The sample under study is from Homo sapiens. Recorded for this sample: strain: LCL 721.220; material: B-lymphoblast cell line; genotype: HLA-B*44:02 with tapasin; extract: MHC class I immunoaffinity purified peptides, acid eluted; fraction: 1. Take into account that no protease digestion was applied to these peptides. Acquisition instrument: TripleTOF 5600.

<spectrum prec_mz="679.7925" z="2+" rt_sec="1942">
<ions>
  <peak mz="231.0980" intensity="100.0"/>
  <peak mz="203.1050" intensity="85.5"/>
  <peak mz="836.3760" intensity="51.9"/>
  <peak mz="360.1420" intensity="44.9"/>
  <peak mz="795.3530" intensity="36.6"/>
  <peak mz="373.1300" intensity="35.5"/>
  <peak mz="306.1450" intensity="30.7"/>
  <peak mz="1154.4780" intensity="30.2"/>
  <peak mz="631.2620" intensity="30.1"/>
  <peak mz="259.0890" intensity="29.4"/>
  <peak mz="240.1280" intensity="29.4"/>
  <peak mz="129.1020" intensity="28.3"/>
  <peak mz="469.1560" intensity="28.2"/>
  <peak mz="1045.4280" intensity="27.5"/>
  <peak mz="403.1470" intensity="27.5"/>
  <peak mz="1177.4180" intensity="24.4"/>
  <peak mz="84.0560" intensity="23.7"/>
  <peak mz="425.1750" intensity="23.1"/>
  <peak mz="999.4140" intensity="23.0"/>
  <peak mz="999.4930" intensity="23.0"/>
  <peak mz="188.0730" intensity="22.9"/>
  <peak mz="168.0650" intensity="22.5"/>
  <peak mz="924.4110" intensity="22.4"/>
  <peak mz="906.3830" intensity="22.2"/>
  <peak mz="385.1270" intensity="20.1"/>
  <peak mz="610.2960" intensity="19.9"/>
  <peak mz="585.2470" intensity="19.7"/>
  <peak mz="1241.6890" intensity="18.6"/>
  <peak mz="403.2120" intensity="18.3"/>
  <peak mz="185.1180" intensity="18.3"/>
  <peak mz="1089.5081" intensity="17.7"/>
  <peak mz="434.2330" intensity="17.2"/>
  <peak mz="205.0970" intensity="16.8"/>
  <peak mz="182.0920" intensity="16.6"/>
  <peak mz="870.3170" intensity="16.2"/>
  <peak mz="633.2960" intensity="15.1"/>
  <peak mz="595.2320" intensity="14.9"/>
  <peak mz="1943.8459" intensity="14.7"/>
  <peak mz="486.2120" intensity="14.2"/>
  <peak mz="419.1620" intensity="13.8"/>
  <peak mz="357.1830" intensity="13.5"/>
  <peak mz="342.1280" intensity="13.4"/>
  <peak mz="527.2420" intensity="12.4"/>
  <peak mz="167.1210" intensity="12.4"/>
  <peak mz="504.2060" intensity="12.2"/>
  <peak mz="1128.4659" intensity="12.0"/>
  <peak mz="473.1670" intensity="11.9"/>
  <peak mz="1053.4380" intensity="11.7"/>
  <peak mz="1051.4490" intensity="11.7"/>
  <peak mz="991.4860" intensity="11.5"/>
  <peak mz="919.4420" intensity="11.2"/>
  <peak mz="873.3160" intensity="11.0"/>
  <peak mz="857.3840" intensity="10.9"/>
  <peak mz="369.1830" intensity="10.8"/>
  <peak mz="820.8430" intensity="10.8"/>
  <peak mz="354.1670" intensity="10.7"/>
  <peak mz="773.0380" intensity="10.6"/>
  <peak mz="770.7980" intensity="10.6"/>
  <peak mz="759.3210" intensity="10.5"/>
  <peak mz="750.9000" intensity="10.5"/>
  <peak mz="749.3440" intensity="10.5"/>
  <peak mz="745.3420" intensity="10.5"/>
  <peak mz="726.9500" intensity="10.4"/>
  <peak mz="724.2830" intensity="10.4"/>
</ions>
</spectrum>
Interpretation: TEEYSGEEKTW
How sure: 0.99
Elemental formula: C59H83N13O24 | Calculated mass: 1357.5674 Da | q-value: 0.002 | Stretches of unproven order: T1-E2, G6-E8
Peak annotations: {"203.1050": "a2", "205.0970": "y1", "231.0980": "b2", "306.1450": "y2", "342.1280": "b3-H2O", "360.1420": "b3", "403.1470": "SGEE internal", "434.2330": "y3", "749.3440": "y6", "836.3760": "y7", "1053.4380": "b9", "1128.4659": "y9", "1154.4780": "b10"}